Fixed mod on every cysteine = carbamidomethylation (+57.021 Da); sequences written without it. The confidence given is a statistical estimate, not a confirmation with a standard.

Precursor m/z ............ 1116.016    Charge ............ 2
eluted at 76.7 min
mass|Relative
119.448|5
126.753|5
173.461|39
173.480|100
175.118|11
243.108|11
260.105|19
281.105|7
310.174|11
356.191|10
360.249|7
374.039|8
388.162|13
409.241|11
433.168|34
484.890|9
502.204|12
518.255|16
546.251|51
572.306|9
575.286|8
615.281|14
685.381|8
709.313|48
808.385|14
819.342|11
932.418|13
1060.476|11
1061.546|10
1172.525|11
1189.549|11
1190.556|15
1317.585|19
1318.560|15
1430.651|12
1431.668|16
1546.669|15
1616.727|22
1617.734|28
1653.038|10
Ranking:
- MQQNIADLEQQLDEEEAAR 0.99
Mods: none
Share of listed intensity explained: 28%
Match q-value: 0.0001
Observed mass: 2230.017 Da
Stretches of unproven order: M1-Q2, A6-D7, E9-Q10, D13-A18
Explained peaks: 175.118 -> y1; 260.105 -> b2; 356.191 -> int QNI; 388.162 -> b3; 502.204 -> b4; 615.281 -> b5; 819.342 -> y7; 932.418 -> y8; 1060.476 -> y9; 1317.585 -> y11; 1430.651 -> y12; 1616.727 -> y14; 1617.734 -> y14 13C

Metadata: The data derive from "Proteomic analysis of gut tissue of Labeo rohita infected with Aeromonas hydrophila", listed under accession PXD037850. Sampled organism(s): Labeo rohita. Conditions of this sample: material: intestine tissue; treatment: vehicle (PBS injection); time: 48 hours post infection. Digested with trypsin. MS2 spectra: HCD, acquired on Orbitrap Fusion.